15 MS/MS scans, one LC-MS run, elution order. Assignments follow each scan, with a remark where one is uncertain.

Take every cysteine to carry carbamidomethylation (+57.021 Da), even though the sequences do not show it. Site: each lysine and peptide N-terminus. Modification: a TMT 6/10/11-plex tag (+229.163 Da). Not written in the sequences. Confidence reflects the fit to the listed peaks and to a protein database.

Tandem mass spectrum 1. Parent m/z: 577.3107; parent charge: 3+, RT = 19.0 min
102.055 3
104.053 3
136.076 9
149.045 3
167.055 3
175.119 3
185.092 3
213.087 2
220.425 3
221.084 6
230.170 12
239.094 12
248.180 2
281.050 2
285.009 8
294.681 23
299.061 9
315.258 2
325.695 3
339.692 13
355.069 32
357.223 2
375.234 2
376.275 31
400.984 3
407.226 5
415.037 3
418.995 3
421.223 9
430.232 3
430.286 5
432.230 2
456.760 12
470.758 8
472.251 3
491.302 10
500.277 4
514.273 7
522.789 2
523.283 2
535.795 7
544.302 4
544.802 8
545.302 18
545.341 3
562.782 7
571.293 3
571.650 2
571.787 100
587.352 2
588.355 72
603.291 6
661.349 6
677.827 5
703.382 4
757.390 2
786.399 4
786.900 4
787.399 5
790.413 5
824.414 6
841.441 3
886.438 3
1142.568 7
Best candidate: RYEYVSDPDK
Confidence: high, 99%
PTMs: only the fixed ones
Calculated monoisotopic mass: 1728.9088 Da
Intensity explained: 61%
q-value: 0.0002
Order taken from the database: R1-E3
Peak annotations: 376.275 = y1 +K; 491.302 = y2 +D; 588.355 = y3 +P; 294.681 = y3²⁺; 703.382 = y4 +D; 790.413 = y5 +S; 339.692 = b3²⁺ +RYE; 841.441 = b4 +Y; 421.223 = b4²⁺; 470.758 = b5²⁺ +V; 514.273 = b6²⁺ +S; 1142.568 = b7 +D; 571.787 = b7²⁺; 677.827 = b9²⁺ +PD; 661.349 = b3-NH3; 824.414 = b4-NH3; 562.782 = b7-H2O²⁺; 185.092 = DP-CO internal; 213.087 = DP internal; 102.055 = E immonium; 136.076 = Y immonium; 230.170 = whole tag

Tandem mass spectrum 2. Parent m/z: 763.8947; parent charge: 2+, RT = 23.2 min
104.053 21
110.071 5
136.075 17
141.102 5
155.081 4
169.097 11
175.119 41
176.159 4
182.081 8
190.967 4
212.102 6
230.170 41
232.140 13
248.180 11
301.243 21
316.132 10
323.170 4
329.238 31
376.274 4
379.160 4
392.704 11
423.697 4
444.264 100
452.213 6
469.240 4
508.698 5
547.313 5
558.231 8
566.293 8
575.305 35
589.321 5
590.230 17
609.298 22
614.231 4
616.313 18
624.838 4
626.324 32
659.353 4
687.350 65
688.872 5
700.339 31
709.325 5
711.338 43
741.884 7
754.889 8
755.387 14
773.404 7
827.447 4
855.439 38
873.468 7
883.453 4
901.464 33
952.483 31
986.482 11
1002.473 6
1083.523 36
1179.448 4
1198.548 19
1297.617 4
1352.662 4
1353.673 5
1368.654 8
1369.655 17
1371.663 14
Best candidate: VDMPTQPPQER
Confidence: high, 99%
PTMs: only the fixed ones
Calculated monoisotopic mass: 1525.7762 Da
Intensity explained: 53%
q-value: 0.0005
Species: Oceanidesulfovibrio marinus
Order taken from the database: P4-T5, P7-E10
Peak annotations: 175.119 = y1 +R; 626.324 = y5; 952.483 = y8 +PTQ; 1083.523 = y9 +M; 1198.548 = y10 +D; 329.238 = b1 +V; 444.264 = b2 +D; 575.305 = b3 +M; 773.404 = b5 +PT; 901.464 = b6 +Q; 1352.662 = b10; 609.298 = y5-NH3; 883.453 = b6-H2O; 301.243 = a1; 547.313 = a3; 873.468 = a6; 754.889 = precursor-H2O²⁺; 755.387 = precursor-NH3²⁺; 323.170 = QPP internal; 452.213 = PPQE internal; 104.053 = M immonium; 230.170 = whole tag; 1353.673 = b10 M+1

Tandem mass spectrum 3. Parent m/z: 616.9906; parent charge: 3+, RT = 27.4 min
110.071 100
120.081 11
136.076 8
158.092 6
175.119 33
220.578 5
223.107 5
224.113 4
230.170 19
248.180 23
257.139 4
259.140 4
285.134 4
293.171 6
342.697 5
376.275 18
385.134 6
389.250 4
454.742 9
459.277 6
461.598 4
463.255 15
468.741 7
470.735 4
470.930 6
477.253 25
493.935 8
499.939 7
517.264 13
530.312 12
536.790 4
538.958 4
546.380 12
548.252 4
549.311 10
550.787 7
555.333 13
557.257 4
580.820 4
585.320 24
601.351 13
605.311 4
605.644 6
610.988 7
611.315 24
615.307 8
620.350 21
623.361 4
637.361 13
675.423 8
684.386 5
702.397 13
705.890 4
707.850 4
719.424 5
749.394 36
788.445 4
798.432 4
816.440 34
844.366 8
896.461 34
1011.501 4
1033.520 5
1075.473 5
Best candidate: TGAAATNHFEAGGFIR
Confidence: high, 99%
PTMs: only the fixed ones
Calculated monoisotopic mass: 1847.9481 Da
Intensity explained: 64%
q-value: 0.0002
Species: Oceanidesulfovibrio marinus
Order taken from the database: T1-A3, F14-I15
Peak annotations: 175.119 = y1 +R; 549.311 = y5; 620.350 = y6 +A; 749.394 = y7 +E; 896.461 = y8 +F; 1033.520 = y9 +H; 517.264 = y9²⁺; 459.277 = b3 +TGA; 530.312 = b4 +A; 601.351 = b5 +A; 702.397 = b6 +T; 816.440 = b7 +N; 477.253 = b8²⁺ +H; 550.787 = b9²⁺ +F; 615.307 = b10²⁺ +E; 707.850 = b13²⁺ +AGG; 158.092 = y1-NH3; 684.386 = b6-H2O; 798.432 = b7-H2O; 468.741 = b8-NH3²⁺; 788.445 = a7; 610.988 = precursor-H2O³⁺; 611.315 = precursor-NH3³⁺; 257.139 = HF-CO internal; 285.134 = HF internal; 110.071 = H immonium; 120.081 = F immonium; 230.170 = whole tag

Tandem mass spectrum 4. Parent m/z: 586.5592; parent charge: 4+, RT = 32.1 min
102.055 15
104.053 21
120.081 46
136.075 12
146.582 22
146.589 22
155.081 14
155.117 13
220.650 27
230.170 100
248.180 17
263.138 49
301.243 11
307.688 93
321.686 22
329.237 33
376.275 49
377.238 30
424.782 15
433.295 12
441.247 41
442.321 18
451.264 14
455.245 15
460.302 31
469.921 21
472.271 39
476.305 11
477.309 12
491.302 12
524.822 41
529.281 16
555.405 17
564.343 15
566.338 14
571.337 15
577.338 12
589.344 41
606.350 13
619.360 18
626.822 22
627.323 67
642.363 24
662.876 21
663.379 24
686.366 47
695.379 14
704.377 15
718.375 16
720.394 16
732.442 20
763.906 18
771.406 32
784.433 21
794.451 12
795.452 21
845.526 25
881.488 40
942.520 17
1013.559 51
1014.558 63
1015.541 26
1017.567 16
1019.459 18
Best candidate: NQVDMSDFEEAKDK
Confidence: high, 99%
PTMs: only the fixed ones
Calculated monoisotopic mass: 2342.2033 Da
Intensity explained: 35%
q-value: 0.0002
Species: Oceanidesulfovibrio marinus
Order taken from the database: N1-Q2
Peak annotations: 376.275 = y1 +K; 491.302 = y2 +D; 424.782 = y3²⁺ +K; 460.302 = y4²⁺ +A; 524.822 = y5²⁺ +E; 589.344 = y6²⁺ +E; 662.876 = y7²⁺ +F; 720.394 = y8²⁺ +D; 763.906 = y9²⁺ +S; 472.271 = b2 +NQ; 571.337 = b3 +V; 686.366 = b4 +D; 1019.459 = b7 +MSD; 455.245 = b2-NH3; 102.055 = E immonium; 104.053 = M immonium; 120.081 = F immonium; 230.170 = whole tag; 663.379 = y7²⁺ M+1
Probably mixed in: VILGEGK, charge 2, m/z 587.38; its peaks: 433.295 = y2; 442.321 = b2; 555.405 = b3; 619.360 = y4; 732.442 = y5; 845.526 = y6

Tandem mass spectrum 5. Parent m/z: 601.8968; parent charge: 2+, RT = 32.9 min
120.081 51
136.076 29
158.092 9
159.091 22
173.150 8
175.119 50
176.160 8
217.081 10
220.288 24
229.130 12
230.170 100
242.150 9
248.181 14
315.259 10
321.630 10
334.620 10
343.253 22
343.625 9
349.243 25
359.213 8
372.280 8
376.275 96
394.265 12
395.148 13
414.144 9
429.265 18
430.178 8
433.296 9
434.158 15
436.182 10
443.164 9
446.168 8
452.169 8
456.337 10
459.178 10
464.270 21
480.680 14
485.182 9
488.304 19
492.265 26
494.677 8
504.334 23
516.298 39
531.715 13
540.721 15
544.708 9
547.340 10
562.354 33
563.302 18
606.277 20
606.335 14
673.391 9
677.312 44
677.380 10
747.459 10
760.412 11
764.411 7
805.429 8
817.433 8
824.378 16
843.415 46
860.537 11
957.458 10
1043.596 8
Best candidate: ILTVNGK
Confidence: high, 98%
PTMs: only the fixed ones
Calculated monoisotopic mass: 1201.7800 Da
Intensity explained: 24%
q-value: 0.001
Species: Oceanidesulfovibrio marinus
Order taken from the database: T3-V4
Peak annotations: 376.275 = y1 +K; 433.296 = y2 +G; 547.340 = y3 +N; 747.459 = y5 +TV; 860.537 = y6 +L; 343.253 = b1 +I; 456.337 = b2 +L; 315.259 = a1; 230.170 = whole tag

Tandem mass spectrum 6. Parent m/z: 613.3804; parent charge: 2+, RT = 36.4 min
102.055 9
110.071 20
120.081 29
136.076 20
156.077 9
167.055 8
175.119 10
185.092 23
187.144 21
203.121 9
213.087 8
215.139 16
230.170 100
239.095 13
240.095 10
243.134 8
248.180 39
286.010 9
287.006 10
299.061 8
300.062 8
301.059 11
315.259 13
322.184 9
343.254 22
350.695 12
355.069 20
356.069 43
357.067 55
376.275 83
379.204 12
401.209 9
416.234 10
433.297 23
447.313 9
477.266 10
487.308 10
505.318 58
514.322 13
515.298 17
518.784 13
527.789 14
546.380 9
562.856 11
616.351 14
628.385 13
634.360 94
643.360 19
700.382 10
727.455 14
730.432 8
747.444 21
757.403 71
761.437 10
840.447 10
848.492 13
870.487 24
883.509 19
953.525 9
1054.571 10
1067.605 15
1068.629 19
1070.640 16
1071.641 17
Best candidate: LSSYLGK
Confidence: fairly high, 90%
PTMs: only the fixed ones
Calculated monoisotopic mass: 1224.7484 Da
Intensity explained: 22%
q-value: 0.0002
Species: Oceanidesulfovibrio marinus
Order taken from the database: S2-Y4
Peak annotations: 376.275 = y1 +K; 433.297 = y2 +G; 546.380 = y3 +L; 883.509 = y6 +SSY; 343.254 = b1 +L; 315.259 = a1; 136.076 = Y immonium; 230.170 = whole tag

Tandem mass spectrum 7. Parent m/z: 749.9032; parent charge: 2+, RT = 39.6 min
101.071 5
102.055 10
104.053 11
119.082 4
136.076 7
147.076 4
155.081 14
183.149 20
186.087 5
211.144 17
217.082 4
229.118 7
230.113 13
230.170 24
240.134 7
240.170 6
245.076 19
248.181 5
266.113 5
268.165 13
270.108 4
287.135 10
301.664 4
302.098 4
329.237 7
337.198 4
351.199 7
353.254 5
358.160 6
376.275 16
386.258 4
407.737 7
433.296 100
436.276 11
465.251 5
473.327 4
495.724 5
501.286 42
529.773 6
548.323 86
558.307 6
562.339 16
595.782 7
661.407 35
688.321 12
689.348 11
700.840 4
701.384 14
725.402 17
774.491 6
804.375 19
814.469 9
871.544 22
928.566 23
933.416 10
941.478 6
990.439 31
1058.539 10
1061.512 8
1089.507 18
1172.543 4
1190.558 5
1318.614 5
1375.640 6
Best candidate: DYYAYAFK
Confidence: low, 60%
Peak annotations: 376.275 = y1 +K; 136.076 = Y immonium; 230.170 = whole tag

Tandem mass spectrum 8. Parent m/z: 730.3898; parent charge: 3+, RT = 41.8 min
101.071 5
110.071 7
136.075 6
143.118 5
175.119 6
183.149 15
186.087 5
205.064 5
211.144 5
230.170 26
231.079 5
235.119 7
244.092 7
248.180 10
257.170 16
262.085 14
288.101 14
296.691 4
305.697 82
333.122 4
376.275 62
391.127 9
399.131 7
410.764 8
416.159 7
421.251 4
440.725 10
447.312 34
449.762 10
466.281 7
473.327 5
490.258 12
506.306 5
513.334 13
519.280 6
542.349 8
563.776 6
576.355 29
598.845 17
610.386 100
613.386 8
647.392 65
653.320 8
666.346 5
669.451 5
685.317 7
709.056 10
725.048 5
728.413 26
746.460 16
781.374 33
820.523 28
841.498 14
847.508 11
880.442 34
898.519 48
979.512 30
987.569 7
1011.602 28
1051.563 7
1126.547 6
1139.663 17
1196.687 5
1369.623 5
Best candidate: MSAFDVVM[+15.9949]NEPIPHK
Confidence: high, 99%
PTMs: oxidation on M8
Calculated monoisotopic mass: 2188.1426 Da
Intensity explained: 52%
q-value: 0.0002
Species: Oceanidesulfovibrio marinus
Order taken from the database: M1-A3, N9-E10, P11-I12
Peak annotations: 376.275 = y1 +K; 513.334 = y2 +H; 257.170 = y2²⁺; 610.386 = y3 +P; 305.697 = y3²⁺; 820.523 = y5 +PI; 410.764 = y5²⁺; 519.280 = b3 +MSA; 666.346 = b4 +F; 781.374 = b5 +D; 880.442 = b6 +V; 979.512 = b7 +V; 1126.547 = b8 +M[+15.9949]; 1369.623 = b10 +NE; 466.281 = y6-H2O²⁺; 709.056 = precursor-CH4SO³⁺; 183.149 = PI-CO internal; 211.144 = PI internal; 235.119 = PH internal; 244.092 = NE internal; 262.085 = M[+15.9949]N internal; 391.127 = M[+15.9949]NE internal; 110.071 = H immonium; 230.170 = whole tag
Probably mixed in: QALADLGIQGM[+15.9949]TVAEAK, charge 3, m/z 730.75; its peaks: 447.312 = y2; 542.349 = b3; 576.355 = y3; 613.386 = b4; 647.392 = y4; 728.413 = b5; 746.460 = y5; 841.498 = b6; 847.508 = y6; 898.519 = b7; 1011.602 = b8; 1051.563 = y8; 1139.663 = b9; 1196.687 = b10

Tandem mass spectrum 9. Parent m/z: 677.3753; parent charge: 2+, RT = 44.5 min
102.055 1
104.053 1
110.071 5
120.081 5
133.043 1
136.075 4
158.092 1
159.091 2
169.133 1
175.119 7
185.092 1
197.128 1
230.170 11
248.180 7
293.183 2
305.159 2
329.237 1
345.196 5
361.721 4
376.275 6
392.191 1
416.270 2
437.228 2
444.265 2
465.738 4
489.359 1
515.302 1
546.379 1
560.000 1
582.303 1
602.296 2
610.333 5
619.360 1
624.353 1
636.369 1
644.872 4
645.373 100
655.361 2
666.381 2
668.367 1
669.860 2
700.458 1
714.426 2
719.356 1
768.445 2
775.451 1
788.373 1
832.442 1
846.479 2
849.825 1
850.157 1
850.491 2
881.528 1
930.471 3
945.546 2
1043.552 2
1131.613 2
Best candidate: DVAGM[+15.9949]LLSFR
Confidence: fairly high, 90%
PTMs: oxidation on M5
Calculated monoisotopic mass: 1352.7325 Da
Intensity explained: 64%
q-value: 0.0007
Species: Oceanidesulfovibrio marinus
Order taken from the database: G4-M5, L7-F9
Peak annotations: 175.119 = y1 +R; 345.196 = b1 +D; 444.265 = b2 +V; 515.302 = b3 +A; 719.356 = b5 +GM[+15.9949]; 832.442 = b6 +L; 158.092 = y1-NH3; 305.159 = y2-NH3; 392.191 = y3-NH3; 846.479 = y8-CH4SO; 945.546 = y9-CH4SO; 655.361 = b5-CH4SO; 768.445 = b6-CH4SO; 881.528 = b7-CH4SO; 416.270 = a2; 645.373 = precursor-CH4SO²⁺; 668.367 = precursor-H2O²⁺; 104.053 = M immonium; 120.081 = F immonium; 230.170 = whole tag

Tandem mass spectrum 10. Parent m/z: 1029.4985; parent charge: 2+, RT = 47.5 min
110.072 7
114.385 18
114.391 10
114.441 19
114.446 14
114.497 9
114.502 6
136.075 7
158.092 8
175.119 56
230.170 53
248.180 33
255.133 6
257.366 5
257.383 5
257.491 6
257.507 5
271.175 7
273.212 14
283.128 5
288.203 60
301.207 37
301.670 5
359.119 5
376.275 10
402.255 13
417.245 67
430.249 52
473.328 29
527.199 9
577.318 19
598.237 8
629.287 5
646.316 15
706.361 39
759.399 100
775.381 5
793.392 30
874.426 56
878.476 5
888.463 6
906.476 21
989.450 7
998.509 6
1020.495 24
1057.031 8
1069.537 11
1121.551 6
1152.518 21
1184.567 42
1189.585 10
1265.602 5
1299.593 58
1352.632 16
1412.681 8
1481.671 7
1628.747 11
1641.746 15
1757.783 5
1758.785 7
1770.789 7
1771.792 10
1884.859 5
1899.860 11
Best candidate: AEFESIYDDIGGDELR
Confidence: high, 99%
PTMs: only the fixed ones
Calculated monoisotopic mass: 2056.9792 Da
Intensity explained: 78%
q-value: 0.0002
Species: Oceanidesulfovibrio marinus
Order taken from the database: G11-D13
Peak annotations: 175.119 = y1 +R; 288.203 = y2 +L; 417.245 = y3 +E; 646.316 = y6 +GGD; 759.399 = y7 +I; 874.426 = y8 +D; 989.450 = y9 +D; 1152.518 = y10 +Y; 1265.602 = y11 +I; 1352.632 = y12 +S; 1481.671 = y13 +E; 1628.747 = y14 +F; 1757.783 = y15 +E; 301.207 = b1 +A; 430.249 = b2 +E; 577.318 = b3 +F; 706.361 = b4 +E; 793.392 = b5 +S; 906.476 = b6 +I; 1069.537 = b7 +Y; 1184.567 = b8 +D; 1299.593 = b9 +D; 1412.681 = b10 +I; 1641.746 = b13 +GGD; 1770.789 = b14 +E; 158.092 = y1-NH3; 271.175 = y2-NH3; 629.287 = y6-NH3; 775.381 = b5-H2O; 888.463 = b6-H2O; 273.212 = a1; 402.255 = a2; 878.476 = a6; 1020.495 = precursor-H2O²⁺; 359.119 = GGDE internal; 136.075 = Y immonium; 230.170 = whole tag; 1758.785 = y15 M+1; 1771.792 = b14 M+1

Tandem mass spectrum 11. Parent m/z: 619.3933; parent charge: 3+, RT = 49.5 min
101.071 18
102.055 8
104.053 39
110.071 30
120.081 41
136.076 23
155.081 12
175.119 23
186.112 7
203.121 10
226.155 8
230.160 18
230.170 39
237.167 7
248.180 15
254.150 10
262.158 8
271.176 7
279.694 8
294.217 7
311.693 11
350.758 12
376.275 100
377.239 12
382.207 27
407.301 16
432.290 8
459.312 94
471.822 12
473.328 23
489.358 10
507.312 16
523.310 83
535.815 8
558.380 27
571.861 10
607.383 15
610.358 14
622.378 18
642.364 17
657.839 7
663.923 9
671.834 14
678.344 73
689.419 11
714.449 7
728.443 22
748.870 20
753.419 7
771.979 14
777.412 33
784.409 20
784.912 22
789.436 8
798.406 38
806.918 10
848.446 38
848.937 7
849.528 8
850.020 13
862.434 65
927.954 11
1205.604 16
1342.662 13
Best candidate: KLIEAEALELIR
Confidence: fairly high, 90%
PTMs: only the fixed ones
Calculated monoisotopic mass: 1855.1548 Da
Intensity explained: 14%
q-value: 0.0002
Order taken from the database: A5-E6
Peak annotations: 175.119 = y1 +R; 714.449 = y6; 294.217 = b1²⁺ +K; 350.758 = b2²⁺ +L; 407.301 = b3²⁺ +I; 471.822 = b4²⁺ +E; 571.861 = b6²⁺ +AE; 607.383 = b7²⁺ +A; 663.923 = b8²⁺ +L; 728.443 = b9²⁺ +E; 271.176 = y2-NH3; 102.055 = E immonium; 230.170 = whole tag
Probably mixed in: FWDVALEDHPGVQMVM[+15.9949]K, charge 4, m/z 619.83; its peaks: 376.275 = y1; 523.310 = y2; 622.378 = y3; 678.344 = b3; 753.419 = y4; 777.412 = b4; 848.446 = b5; 1205.604 = b8; 1342.662 = b9

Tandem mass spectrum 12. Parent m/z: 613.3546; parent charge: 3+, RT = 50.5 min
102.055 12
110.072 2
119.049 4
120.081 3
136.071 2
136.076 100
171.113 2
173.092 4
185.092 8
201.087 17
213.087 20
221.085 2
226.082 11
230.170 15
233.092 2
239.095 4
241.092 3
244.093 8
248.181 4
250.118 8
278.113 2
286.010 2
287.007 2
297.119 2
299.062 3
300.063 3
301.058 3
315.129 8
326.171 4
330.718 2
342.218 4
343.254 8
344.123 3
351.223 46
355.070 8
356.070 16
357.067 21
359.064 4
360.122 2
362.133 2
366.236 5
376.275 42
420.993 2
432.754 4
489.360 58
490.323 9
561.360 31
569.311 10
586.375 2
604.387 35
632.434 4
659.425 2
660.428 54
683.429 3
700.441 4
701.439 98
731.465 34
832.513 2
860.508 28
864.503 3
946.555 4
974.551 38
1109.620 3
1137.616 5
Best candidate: LFAVAENYPDLK
Confidence: high, 99%
PTMs: only the fixed ones
Calculated monoisotopic mass: 1837.0391 Da
Intensity explained: 86%
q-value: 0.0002
Species: Oceanidesulfovibrio marinus
Order taken from the database: none
Peak annotations: 376.275 = y1 +K; 489.360 = y2 +L; 604.387 = y3 +D; 701.439 = y4 +P; 351.223 = y4²⁺; 864.503 = y5 +Y; 432.754 = y5²⁺; 343.254 = b1 +L; 490.323 = b2 +F; 561.360 = b3 +A; 660.428 = b4 +V; 731.465 = b5 +A; 860.508 = b6 +E; 974.551 = b7 +N; 1137.616 = b8 +Y; 586.375 = y3-H2O; 683.429 = y4-H2O; 342.218 = y4-H2O²⁺; 632.434 = a4; 832.513 = a6; 946.555 = a7; 1109.620 = a8; 171.113 = AV internal; 173.092 = AE-CO internal; 185.092 = PD-CO internal; 201.087 = AE internal; 213.087 = PD internal; 226.082 = EN-H2O internal; 244.093 = EN internal; 250.118 = NY-CO internal; 278.113 = NY internal; 297.119 = AEN-H2O internal; 315.129 = AEN internal; 326.171 = PDL internal; 102.055 = E immonium; 120.081 = F immonium; 136.076 = Y immonium; 230.170 = whole tag

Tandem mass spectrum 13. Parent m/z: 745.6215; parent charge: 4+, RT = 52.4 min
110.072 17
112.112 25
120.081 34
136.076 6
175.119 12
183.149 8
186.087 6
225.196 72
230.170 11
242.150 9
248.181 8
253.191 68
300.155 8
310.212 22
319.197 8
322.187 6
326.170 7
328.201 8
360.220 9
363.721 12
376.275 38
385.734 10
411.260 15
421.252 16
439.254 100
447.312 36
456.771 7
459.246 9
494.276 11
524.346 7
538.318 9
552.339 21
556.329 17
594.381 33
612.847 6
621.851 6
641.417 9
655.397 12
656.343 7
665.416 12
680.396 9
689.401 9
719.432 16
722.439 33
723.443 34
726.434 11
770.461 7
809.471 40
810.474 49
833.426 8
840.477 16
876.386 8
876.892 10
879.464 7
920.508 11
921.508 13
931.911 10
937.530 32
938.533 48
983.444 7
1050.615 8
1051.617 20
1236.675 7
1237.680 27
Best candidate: APASVANFLQYVDDGHYDNTIFHR
Confidence: fairly high, 90%
PTMs: only the fixed ones
Calculated monoisotopic mass: 2978.4514 Da
Intensity explained: 15%
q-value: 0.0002
Species: Oceanidesulfovibrio marinus
Order taken from the database: A1-S4, F8-Q10, Y11-I21, F22-H23
Peak annotations: 175.119 = y1 +R; 459.246 = y3 +FH; 876.386 = y14²⁺; 556.329 = b4; 655.397 = b5 +V; 726.434 = b6 +A; 840.477 = b7 +N; 931.911 = y15-NH3²⁺; 538.318 = b4-H2O; 110.072 = H immonium; 120.081 = F immonium; 136.076 = Y immonium; 230.170 = whole tag; 876.892 = y14²⁺ M+1

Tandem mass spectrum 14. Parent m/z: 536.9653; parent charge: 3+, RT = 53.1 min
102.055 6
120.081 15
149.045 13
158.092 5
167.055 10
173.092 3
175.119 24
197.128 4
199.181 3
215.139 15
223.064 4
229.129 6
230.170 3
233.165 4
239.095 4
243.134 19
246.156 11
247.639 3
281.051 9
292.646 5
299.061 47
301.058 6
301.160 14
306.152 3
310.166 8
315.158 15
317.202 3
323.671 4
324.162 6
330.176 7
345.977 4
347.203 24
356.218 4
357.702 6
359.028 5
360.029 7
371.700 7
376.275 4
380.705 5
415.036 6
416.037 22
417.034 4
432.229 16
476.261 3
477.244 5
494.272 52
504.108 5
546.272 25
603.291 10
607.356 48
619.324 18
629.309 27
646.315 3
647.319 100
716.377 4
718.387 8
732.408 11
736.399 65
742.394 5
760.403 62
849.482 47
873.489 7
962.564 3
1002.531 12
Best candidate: SDNTLIELFTAR
Confidence: high, 99%
PTMs: only the fixed ones
Calculated monoisotopic mass: 1607.8722 Da
Intensity explained: 73%
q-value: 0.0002
Species: Oceanidesulfovibrio marinus
Order taken from the database: none
Peak annotations: 175.119 = y1 +R; 246.156 = y2 +A; 347.203 = y3 +T; 494.272 = y4 +F; 247.639 = y4²⁺; 607.356 = y5 +L; 736.399 = y6 +E; 849.482 = y7 +I; 962.564 = y8 +L; 317.202 = b1 +S; 432.229 = b2 +D; 546.272 = b3 +N; 647.319 = b4 +T; 760.403 = b5 +L; 873.489 = b6 +I; 1002.531 = b7 +E; 158.092 = y1-NH3; 229.129 = y2-NH3; 330.176 = y3-NH3; 476.261 = y4-H2O; 477.244 = y4-NH3; 718.387 = y6-H2O; 629.309 = b4-H2O; 742.394 = b5-H2O; 619.324 = a4; 732.408 = a5; 173.092 = TA internal; 197.128 = TL-H2O internal; 215.139 = TL internal; 243.134 = IE internal; 356.218 = LIE internal; 102.055 = E immonium; 120.081 = F immonium; 230.170 = whole tag

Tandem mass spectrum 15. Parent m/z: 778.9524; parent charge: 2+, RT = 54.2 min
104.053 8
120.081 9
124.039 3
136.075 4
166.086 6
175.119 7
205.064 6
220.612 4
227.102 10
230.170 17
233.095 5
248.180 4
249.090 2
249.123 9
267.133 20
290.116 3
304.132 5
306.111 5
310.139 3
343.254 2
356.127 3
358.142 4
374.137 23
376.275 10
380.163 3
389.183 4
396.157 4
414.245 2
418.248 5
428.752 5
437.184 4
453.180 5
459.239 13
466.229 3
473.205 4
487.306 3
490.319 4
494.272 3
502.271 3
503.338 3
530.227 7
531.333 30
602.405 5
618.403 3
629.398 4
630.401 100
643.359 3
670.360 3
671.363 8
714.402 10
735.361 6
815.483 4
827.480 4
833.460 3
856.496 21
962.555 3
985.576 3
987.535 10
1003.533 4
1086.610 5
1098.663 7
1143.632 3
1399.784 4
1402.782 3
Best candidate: GGDLAAILSNLGAR
Confidence: fairly high, 90%
PTMs: only the fixed ones
Calculated monoisotopic mass: 1555.8885 Da
Intensity explained: 13%
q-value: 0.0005
Species: Oceanidesulfovibrio marinus
Order taken from the database: G1-D3, L8-A13
Peak annotations: 175.119 = y1 +R; 985.576 = y10; 1098.663 = y11 +L; 459.239 = b3 +GGD; 643.359 = b5 +LA; 714.402 = b6 +A; 827.480 = b7 +I; 230.170 = whole tag

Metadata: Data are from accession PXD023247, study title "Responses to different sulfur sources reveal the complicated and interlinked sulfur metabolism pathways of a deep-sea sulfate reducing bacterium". This one is from Oceanidesulfovibrio marinus. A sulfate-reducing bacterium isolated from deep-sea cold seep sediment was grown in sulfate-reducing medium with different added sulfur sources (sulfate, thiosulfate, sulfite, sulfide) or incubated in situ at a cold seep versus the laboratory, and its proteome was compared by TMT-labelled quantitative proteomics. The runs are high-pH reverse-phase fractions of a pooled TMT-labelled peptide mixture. Experimental condition: run type: fraction series; strain: CS1; material: cells. Proteins were proteolysed with trypsin. Mass spectrometer Q Exactive Plus, fragmentation HCD.